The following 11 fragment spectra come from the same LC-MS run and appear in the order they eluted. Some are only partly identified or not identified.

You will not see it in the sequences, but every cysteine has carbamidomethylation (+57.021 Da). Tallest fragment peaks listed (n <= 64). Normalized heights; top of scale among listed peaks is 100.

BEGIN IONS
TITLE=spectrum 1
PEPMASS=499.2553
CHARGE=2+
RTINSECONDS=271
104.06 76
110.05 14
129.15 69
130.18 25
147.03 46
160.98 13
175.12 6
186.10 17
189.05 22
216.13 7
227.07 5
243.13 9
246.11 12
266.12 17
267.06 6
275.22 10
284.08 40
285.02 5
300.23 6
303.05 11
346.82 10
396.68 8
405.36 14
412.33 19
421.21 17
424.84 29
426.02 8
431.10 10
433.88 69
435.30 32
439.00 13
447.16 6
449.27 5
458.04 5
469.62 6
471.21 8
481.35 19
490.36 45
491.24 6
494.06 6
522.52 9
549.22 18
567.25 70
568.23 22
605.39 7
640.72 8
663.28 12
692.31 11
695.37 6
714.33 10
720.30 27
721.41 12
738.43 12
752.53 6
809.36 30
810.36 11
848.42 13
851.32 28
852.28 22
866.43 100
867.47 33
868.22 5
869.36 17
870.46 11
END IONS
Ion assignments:
m/z 147.03: y1 +K
m/z 284.08: y2 +H
m/z 567.25: y4 +PW
m/z 695.37: y5 +K
m/z 809.36: y7 +GG
m/z 405.36: y7^2+
m/z 866.43: y8 +G
m/z 433.88: y8^2+
m/z 189.05: b2 +MG
m/z 246.11: b3 +G
m/z 303.05: b4 +G
m/z 431.10: b5 +K
m/z 216.13: b5^2+
m/z 714.33: b7 +PW
m/z 851.32: b8 +H
m/z 266.12: y2-18
m/z 848.42: y8-18
m/z 160.98: a2
m/z 490.36: p-18^2+
m/z 110.05: Imm-H
m/z 568.23: y4 isotope
m/z 810.36: y7 isotope
m/z 867.47: y8 isotope
Candidate: MGGGKPWHK
Assignment confidence: 99%
Lower-ranked matches: none
Modified residues: none
Intensity explained: 51%
Bond coverage: 7 of 8
Protein's organism: Homo sapiens
Neutral mass: 996.496 Da

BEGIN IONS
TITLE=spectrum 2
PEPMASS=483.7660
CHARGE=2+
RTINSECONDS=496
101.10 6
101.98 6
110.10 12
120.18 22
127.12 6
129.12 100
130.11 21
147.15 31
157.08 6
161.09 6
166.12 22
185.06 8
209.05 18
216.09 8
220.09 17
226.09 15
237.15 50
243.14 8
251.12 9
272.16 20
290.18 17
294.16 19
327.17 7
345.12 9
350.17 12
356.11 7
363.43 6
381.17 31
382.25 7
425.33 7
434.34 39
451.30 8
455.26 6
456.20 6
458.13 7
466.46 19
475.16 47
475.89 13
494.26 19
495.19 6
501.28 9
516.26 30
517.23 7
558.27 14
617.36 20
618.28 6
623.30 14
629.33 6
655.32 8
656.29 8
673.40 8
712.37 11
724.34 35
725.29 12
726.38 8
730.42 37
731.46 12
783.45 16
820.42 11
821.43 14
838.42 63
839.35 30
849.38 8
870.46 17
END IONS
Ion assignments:
m/z 147.15: y1 +K
m/z 294.16: y2 +F
m/z 381.17: y3 +S
m/z 494.26: y4 +I
m/z 623.30: y5 +E
m/z 724.34: y6 +T
m/z 838.42: y7 +N
m/z 243.14: b2 +KN
m/z 237.15: b4^2+ +TE
m/z 673.40: b6 +IS
m/z 820.42: b7 +F
m/z 129.12: y1-18
m/z 226.09: b2-17
m/z 327.17: b3-17
m/z 455.26: b4-18
m/z 655.32: b6-18
m/z 101.10: a1
m/z 558.27: a5
m/z 475.16: p-18^2+
m/z 120.18: Imm-F
m/z 382.25: y3 isotope
m/z 495.19: y4 isotope
m/z 725.29: y6 isotope
m/z 839.35: y7 isotope
Candidate: KNTEISFK
Assignment confidence: 99%
Lower-ranked matches: none
Modified residues: none
Intensity explained: 53%
Bond coverage: 7 of 7
Neutral mass: 965.517 Da

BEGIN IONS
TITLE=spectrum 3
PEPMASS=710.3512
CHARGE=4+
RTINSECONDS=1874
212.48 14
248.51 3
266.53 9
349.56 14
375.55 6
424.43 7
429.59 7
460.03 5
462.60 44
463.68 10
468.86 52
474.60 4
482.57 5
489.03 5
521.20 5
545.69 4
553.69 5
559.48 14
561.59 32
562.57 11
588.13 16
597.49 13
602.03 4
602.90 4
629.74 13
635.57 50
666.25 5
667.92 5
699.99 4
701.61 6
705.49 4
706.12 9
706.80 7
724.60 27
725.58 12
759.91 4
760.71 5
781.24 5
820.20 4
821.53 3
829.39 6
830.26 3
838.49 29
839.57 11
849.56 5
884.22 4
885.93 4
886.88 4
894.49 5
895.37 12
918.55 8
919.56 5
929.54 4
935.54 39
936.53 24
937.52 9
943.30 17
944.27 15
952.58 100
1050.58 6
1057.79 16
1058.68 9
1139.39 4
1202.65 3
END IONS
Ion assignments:
m/z 349.56: y3 +SSR
m/z 462.60: y4 +L
m/z 561.59: y5 +V
m/z 724.60: y6 +Y
m/z 935.54: y8 +PN
m/z 1050.58: y9 +D
m/z 266.53: b2 +HK
m/z 482.57: b4 +TD
m/z 424.43: b7^2+ +LN[Deamidated]H
m/z 489.03: b8^2+ +E
m/z 559.48: b15^3+
m/z 895.37: b16^2+ +L
m/z 952.58: b17^2+ +D
m/z 635.57: b17^3+
m/z 821.53: y7-17
m/z 918.55: y8-17
m/z 838.49: y7 or b15^2+
m/z 463.68: y4 isotope
m/z 562.57: y5 isotope
m/z 725.58: y6 isotope
m/z 919.56: y8-17 isotope
m/z 936.53: y8 isotope
Candidate: HKTDLN[Deamidated]HENLKGGDDLDPNYVLSSR
Assignment confidence: 65%
Lower-ranked matches: HKTDLNHEN[Deamidated]LKGGDDLDPNYVLSSR - 10%; HKTDLNHENLKGGDDLDPNYVLSSR at M+1 - 5%
Neutral mass: 2837.376 Da

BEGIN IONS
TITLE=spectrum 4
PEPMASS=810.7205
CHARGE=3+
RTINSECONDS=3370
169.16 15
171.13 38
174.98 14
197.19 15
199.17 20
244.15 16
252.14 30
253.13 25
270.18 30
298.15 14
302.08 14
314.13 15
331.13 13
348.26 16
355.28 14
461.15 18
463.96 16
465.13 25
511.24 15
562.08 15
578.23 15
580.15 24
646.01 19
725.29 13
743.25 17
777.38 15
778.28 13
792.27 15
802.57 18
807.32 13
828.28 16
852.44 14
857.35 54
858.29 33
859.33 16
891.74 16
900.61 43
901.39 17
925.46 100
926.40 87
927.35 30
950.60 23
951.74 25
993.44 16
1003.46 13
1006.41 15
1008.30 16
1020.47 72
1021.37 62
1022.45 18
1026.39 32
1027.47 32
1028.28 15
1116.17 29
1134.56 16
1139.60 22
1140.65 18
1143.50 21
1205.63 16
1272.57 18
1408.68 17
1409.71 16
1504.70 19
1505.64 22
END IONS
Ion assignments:
m/z 578.23: y5
m/z 828.28: y7 +SY
m/z 1026.39: y9 +TP
m/z 1139.60: y10 +L
m/z 1408.68: y13 +PAT
m/z 465.13: b4
m/z 580.15: b5 +D
m/z 743.25: b6 +Y
m/z 511.24: b8^2+ +N[Deamidated]Y
m/z 646.01: b11^2+ +PAT
m/z 1504.70: b13 +LT
m/z 331.13: y3-18
m/z 777.38: y14-18^2+
m/z 348.26: b3-18
m/z 725.29: b6-18
m/z 1003.46: b8-18
m/z 1272.57: b11-18
m/z 925.46: y8 or y16^2+
m/z 1140.65: y10 isotope
m/z 1409.71: y13 isotope
m/z 1505.64: b13 isotope
Candidate: HDIVDYN[Deamidated]YPATLTPSYQTAMK at M+1
Assignment confidence: 75%
Lower-ranked matches: HDIVDYNYPATLTPSYQTAMK at M+2 - 10%
Protein's organism: Homo sapiens
Neutral mass: 2429.140 Da (M+1 peak)

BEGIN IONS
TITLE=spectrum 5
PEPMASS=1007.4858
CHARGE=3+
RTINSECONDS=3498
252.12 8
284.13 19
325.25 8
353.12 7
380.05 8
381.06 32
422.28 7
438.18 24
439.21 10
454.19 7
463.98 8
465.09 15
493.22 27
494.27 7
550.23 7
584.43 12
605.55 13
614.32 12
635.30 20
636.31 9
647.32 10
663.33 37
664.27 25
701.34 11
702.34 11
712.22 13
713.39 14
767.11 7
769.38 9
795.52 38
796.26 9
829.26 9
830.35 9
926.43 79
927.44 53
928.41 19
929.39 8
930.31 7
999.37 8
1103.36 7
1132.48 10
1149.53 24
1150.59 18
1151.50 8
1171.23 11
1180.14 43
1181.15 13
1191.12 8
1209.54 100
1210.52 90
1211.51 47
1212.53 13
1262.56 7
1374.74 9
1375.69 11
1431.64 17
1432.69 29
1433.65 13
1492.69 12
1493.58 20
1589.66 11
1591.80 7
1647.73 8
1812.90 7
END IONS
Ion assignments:
m/z 614.32: y6
m/z 701.34: y7 +S
m/z 829.26: y9 +GA
m/z 926.43: y10 +P
m/z 463.98: y10^2+
m/z 1209.54: y13 +PGE
m/z 605.55: y13^2+
m/z 1492.69: y16 +PGE
m/z 1589.66: y17 +P
m/z 795.52: y17^2+
m/z 284.13: b3 +GLP[Oxidation]
m/z 438.18: b5 +GP
m/z 663.33: b8 +PGA
m/z 550.23: b13^2+
m/z 1374.74: b15 +FQ
m/z 1431.64: b16 +G
m/z 635.30: a8
m/z 439.21: b5 isotope
m/z 927.44: y10 isotope
m/z 1210.52: y13 isotope
Candidate: GLP[Oxidation]GPPGAPGPQGFQGPPGEPGEPGASGPMGPR
Assignment confidence: 20%
Lower-ranked matches: GLPGPP[Oxidation]GAPGPQGFQGPPGEPGEPGASGPMGPR - 15%
Neutral mass: 3019.436 Da

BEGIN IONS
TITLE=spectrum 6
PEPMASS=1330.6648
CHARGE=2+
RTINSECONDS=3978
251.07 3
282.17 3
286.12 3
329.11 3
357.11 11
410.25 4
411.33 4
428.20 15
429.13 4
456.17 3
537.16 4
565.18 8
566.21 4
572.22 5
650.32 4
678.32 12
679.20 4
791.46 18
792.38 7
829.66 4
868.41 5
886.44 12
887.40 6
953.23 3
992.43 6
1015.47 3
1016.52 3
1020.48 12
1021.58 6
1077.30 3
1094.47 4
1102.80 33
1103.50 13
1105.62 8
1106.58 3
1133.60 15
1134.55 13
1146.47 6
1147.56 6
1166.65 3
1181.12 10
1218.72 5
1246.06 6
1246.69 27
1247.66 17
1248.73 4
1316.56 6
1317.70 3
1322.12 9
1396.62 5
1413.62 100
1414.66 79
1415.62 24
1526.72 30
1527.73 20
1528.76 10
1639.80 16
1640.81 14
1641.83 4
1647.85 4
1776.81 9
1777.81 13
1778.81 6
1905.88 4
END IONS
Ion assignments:
m/z 572.22: y4
m/z 886.44: y7 +GQE
m/z 1015.47: y8 +E
m/z 1146.47: y9 +M
m/z 1316.56: y11 +GL
m/z 1413.62: y12 +P
m/z 1526.72: y13 +L
m/z 1639.80: y14 +L
m/z 1776.81: y15 +H
m/z 953.23: y16^2+ +Q
m/z 1102.80: y19^2+ +PTT
m/z 357.11: b4
m/z 456.17: b5 +V
m/z 1020.48: b10
m/z 1133.60: b11 +L
m/z 1246.69: b12 +L
m/z 868.41: y7-18
m/z 1396.62: y12-17
m/z 282.17: b3-18
m/z 329.11: a4
m/z 428.20: a5
m/z 992.43: a10
m/z 1105.62: a11
m/z 1218.72: a12
m/z 1322.12: p-17^2+
m/z 887.40: y7 isotope
m/z 1021.58: b10 isotope
m/z 1134.55: b11 isotope
m/z 1247.66: b12 isotope
m/z 1317.70: y11 isotope
m/z 1414.66: y12 isotope
m/z 1527.73: y13 isotope
m/z 1640.81: y14 isotope
Candidate: VAEGVPTTQHLLPGLMEGQEYSFR at M+1
Assignment confidence: 95%
Lower-ranked matches: none
Modified residues: none
Intensity explained: 71%
Bond coverage: 12 of 23
Protein's organism: Homo sapiens
Neutral mass: 2659.315 Da (M+1 peak)

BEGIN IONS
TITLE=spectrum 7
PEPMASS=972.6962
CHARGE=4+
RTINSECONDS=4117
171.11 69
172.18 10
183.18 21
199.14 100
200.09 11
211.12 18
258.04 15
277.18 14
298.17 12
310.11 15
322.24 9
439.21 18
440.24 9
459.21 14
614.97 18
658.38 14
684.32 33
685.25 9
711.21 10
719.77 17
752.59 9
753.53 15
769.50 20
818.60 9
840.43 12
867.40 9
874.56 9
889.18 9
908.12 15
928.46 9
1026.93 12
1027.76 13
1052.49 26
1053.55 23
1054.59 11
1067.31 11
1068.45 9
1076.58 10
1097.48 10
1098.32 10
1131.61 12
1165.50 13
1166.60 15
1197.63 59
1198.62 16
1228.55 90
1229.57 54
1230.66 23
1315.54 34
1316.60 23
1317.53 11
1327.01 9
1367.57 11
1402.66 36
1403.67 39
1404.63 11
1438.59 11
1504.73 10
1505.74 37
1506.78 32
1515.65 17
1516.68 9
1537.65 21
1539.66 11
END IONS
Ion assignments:
m/z 322.24: y2 +FR
m/z 459.21: y3 +H
m/z 874.56: y7
m/z 1131.61: y9 +CP
m/z 1228.55: y10 +P
m/z 614.97: y10^2+
m/z 1315.54: y11 +S
m/z 658.38: y11^2+
m/z 1402.66: y12 +S
m/z 1515.65: y13 +L
m/z 889.18: y15^2+ +CT
m/z 1076.58: y18^2+ +VFE
m/z 1327.01: y23^2+
m/z 1539.66: y26^2+ +HCE
m/z 199.14: b2 +VV
m/z 298.17: b3 +V
m/z 171.11: a2
m/z 1026.93: y17^2+ or y26^3+
m/z 1197.63: y31^3+ or y21^2+
m/z 1229.57: y10 isotope
m/z 1316.60: y11 isotope
m/z 1403.67: y12 isotope
m/z 1516.68: y13 isotope
Candidate: VVVPLAETHCEEQGDAVFECTLSSPCPSAAWHFR at M+1
Assignment confidence: 85%
Lower-ranked matches: none
Modified residues: only the fixed ones
Intensity explained: 52%
Bond coverage: 14 of 33
Protein's organism: Homo sapiens
Neutral mass: 3886.756 Da (M+1 peak)

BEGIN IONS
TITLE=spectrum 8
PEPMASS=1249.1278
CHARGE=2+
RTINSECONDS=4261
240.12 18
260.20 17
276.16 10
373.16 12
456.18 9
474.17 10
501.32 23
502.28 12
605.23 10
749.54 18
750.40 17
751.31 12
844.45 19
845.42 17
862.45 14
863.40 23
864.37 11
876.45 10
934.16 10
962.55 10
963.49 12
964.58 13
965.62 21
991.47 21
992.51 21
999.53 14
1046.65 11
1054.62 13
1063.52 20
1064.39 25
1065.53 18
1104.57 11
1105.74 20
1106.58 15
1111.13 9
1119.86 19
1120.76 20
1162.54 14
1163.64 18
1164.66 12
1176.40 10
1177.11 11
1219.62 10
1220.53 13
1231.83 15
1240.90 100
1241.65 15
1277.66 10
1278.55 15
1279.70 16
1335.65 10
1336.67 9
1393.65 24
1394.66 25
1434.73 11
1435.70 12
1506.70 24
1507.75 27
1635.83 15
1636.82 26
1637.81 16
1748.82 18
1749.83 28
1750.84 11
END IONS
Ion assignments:
m/z 260.20: y2 +IK
m/z 373.16: y3 +I
m/z 502.28: y4 +Q[Deamidated]
m/z 876.45: y7 +NME
m/z 963.49: y8 +S
m/z 1064.39: y9 +T
m/z 1163.64: y10 +V
m/z 1278.55: y11 +D
m/z 1393.65: y12 +D
m/z 1506.70: y13 +L
m/z 1635.83: y14 +E
m/z 1748.82: y15 +L
m/z 1120.76: y19^2+
m/z 474.17: b4
m/z 862.45: b7 +FKL
m/z 991.47: b8 +E
m/z 1104.57: b9 +L
m/z 1219.62: b10 +D
m/z 934.16: b16^2+
m/z 240.12: b2-18
m/z 456.18: b4-18
m/z 844.45: b7-18
m/z 1065.53: y9 isotope
m/z 1164.66: y10 isotope
m/z 1394.66: y12 isotope
m/z 1507.75: y13 isotope
Candidate: EKSEFKLELDDVTSNMEQ[Deamidated]IIK
Assignment confidence: 55%
Lower-ranked matches: EKSEFKLELDDVTSN[Deamidated]MEQIIK - 25%
Neutral mass: 2496.241 Da

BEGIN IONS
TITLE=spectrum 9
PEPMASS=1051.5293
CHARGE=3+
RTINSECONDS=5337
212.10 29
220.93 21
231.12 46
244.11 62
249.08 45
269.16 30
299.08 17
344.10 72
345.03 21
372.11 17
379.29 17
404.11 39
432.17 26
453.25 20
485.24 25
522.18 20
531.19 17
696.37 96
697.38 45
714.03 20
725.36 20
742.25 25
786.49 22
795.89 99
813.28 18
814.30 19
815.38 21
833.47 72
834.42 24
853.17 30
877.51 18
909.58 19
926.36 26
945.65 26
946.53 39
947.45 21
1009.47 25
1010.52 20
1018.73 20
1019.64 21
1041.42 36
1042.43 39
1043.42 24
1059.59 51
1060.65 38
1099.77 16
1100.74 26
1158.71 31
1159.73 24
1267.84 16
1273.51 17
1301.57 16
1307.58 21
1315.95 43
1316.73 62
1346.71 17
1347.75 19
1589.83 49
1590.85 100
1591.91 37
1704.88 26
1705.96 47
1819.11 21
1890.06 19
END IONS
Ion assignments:
m/z 244.11: y2 +PK
m/z 372.11: y3 +Q
m/z 485.24: y4 +L
m/z 696.37: y6 +PN
m/z 833.47: y7 +H
m/z 946.53: y8 +L
m/z 1059.59: y9 +L
m/z 1158.71: y10 +V
m/z 1590.85: y14
m/z 795.89: y14^2+
m/z 531.19: y14^3+
m/z 1705.96: y15 +D
m/z 853.17: y15^2+
m/z 1819.11: y16 +I
m/z 1890.06: y17 +A
m/z 945.65: y17^2+
m/z 1100.74: y19^2+ +YF
m/z 1267.84: y22^2+ +NGY
m/z 1315.95: y23^2+ +P
m/z 249.08: b2 +FT
m/z 522.18: b4 +LC
m/z 815.38: y7-18
m/z 231.12: b2-18
m/z 344.10: b3-18
m/z 697.38: y6 isotope
m/z 834.42: y7 isotope
m/z 947.45: y8 isotope
m/z 1060.65: y9 isotope
m/z 1159.73: y10 isotope
m/z 1591.91: y14 isotope
Candidate: FTLCPNGYYFAIDPN[Deamidated]GYVLLHPNLQPK
Assignment confidence: 70%
Lower-ranked matches: FTLCPNGYYFAIDPNGYVLLHPNLQPK at M+1 - 20%
Protein's organism: Homo sapiens
Neutral mass: 3151.566 Da

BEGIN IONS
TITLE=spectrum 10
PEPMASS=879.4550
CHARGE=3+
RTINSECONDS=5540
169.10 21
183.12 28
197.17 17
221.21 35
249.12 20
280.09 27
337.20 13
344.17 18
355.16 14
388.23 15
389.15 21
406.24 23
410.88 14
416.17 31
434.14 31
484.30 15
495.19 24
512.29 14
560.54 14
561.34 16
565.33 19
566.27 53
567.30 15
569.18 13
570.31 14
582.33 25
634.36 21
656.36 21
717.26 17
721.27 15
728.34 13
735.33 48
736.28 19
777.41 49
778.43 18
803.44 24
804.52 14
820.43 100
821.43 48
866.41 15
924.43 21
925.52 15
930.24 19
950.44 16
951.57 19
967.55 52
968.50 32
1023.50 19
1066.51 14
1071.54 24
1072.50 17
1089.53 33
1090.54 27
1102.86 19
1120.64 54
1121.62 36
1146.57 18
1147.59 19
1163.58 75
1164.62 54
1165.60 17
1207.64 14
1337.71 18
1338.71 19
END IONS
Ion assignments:
m/z 495.19: y5
m/z 566.27: y6 +A
m/z 820.43: y8 +PR[Deamidated]
m/z 410.88: y8^2+
m/z 967.55: y9 +F
m/z 1066.51: y10 +V
m/z 1163.58: y11 +P
m/z 582.33: y11^2+
m/z 1337.71: y13 +SS
m/z 951.57: y19^2+
m/z 249.12: b2 +TF
m/z 434.14: b5 +GGA
m/z 735.33: b8 +PGF
m/z 1089.53: b12
m/z 950.44: y9-17
m/z 1146.57: y11-17
m/z 416.17: b5-18
m/z 570.31: b7-18
m/z 728.34: b16-18^2+
m/z 221.21: a2
m/z 484.30: y9^2+ or y14^3+
m/z 1071.54: b22^2+ or b12-18
m/z 567.30: y6 isotope
m/z 736.28: b8 isotope
m/z 821.43: y8 isotope
m/z 968.50: y9 isotope
m/z 1090.54: b12 isotope
m/z 1164.62: y11 isotope
m/z 1338.71: y13 isotope
Candidate: TFGGAPGFPLGSPLSSPVFPR[Deamidated]AGFGSK
Assignment confidence: 40%
Lower-ranked matches: none
Neutral mass: 2635.343 Da

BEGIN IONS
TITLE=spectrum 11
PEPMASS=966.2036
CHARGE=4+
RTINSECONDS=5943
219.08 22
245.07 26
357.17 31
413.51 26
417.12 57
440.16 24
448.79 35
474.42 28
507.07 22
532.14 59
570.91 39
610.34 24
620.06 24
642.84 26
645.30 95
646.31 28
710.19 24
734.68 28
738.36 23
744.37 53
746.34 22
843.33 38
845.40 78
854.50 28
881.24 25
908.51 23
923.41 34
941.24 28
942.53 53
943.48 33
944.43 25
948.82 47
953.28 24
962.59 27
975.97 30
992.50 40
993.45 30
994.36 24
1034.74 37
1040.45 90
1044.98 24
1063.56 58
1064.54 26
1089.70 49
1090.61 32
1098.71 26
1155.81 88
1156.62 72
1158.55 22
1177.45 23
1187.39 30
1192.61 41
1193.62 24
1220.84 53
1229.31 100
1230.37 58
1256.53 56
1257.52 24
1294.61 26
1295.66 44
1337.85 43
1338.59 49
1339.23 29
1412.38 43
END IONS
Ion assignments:
m/z 417.12: y3 +QNR
m/z 532.14: y4 +D
m/z 645.30: y5 +I
m/z 744.37: y6 +V
m/z 845.40: y7 +T
m/z 992.50: y8 +F
m/z 1063.56: y9 +A
m/z 1192.61: y10 +E
m/z 1155.81: y19^2+
m/z 1229.31: y20^2+ +F
m/z 1294.61: y21^2+ +M
m/z 1338.59: y22^2+ +S
m/z 357.17: b3 +RTV
m/z 1040.45: b10
m/z 1187.39: b11 +F
m/z 948.82: b17^2+
m/z 843.33: b9-98
m/z 942.53: b10-98
m/z 1256.53: b12-18
m/z 646.31: y5 isotope
m/z 943.48: b10-98 isotope
m/z 993.45: y8 isotope
m/z 1064.54: y9 isotope
m/z 1193.62: y10 isotope
Candidate: RTVEGGS[Phospho]SSVFSMFDQTQIQEFKEAFTVIDQNR
Assignment confidence: 65%
Lower-ranked matches: RTVEGGSS[Phospho]SVFSMFDQTQIQEFKEAFTVIDQNR - 15%; RT[Phospho]VEGGSSSVFSMFDQTQIQEFKEAFTVIDQNR - 10%
Protein's organism: Homo sapiens
Neutral mass: 3860.785 Da

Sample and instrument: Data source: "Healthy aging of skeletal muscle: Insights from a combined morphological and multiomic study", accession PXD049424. Sampled organism(s): Homo sapiens. Sample conditions: material: skeletal muscle biopsy; clinical group: healthy (no neuromuscular disorder); extract: whole tissue protein lysate, tryptic digest. Digestion: trypsin. Instrument: Orbitrap Fusion Lumos; fragmentation: HCD. MS2 resolution: low (0.5 m/z tolerance).